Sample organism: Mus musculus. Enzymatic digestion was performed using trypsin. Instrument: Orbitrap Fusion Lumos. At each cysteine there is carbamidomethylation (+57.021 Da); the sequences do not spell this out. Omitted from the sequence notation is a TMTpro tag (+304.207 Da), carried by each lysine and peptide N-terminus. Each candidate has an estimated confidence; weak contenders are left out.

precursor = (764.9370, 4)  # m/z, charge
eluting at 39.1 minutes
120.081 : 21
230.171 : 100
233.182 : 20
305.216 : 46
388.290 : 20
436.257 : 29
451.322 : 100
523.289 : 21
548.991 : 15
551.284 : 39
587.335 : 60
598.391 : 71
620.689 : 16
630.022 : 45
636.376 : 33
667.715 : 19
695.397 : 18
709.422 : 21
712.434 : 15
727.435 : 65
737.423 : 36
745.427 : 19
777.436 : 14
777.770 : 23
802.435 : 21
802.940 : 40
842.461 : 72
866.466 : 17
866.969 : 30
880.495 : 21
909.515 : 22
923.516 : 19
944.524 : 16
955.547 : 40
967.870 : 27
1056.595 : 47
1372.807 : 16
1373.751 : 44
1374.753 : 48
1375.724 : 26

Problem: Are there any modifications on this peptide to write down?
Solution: No, there is none to report.

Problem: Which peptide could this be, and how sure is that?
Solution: MDKNKDDQITLDEFK
Reliability: firm
Runners-up: none close

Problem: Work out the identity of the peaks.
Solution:
120.081,immonium F
305.216,tag ion
436.257,b1+
451.322,y1+
523.289,a2+
548.991,b6+++
551.284,b2+
587.335,b7+++
598.391,y2+
630.022,b8+++
667.715,b9+++
709.422,y3-H2O+
727.435,y3+
777.436,b12+++
777.770,b12+++ iso1
842.461,y4+
880.495,b7++
944.524,b8++
955.547,y5+
1056.595,y6+

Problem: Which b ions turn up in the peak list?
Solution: b1, b2, b6, b7, b8, b9 and b12.

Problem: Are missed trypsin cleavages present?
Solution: The peptide has 2, after K3 and K5.

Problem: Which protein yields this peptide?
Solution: Visinin-like protein 1 (Vsnl1, P62761), residues 158 to 172.